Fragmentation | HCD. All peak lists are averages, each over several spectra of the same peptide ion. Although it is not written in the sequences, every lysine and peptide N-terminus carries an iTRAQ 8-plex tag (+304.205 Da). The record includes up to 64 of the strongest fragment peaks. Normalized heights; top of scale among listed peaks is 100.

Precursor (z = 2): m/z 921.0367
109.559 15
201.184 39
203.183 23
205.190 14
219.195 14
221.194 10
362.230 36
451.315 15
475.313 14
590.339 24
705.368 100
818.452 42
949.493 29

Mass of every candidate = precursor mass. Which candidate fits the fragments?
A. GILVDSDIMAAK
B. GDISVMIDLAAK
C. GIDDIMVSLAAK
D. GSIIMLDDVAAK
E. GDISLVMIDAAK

The peptide is GIDDIMVSLAAK (C).

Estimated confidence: 0.99
Fragment ions: 362.23 [b(1)], 451.32 [y(1)], 475.31 [b(2)], 590.34 [b(3)], 705.37 [b(4)], 818.45 [b(5)], 949.49 [b(6)]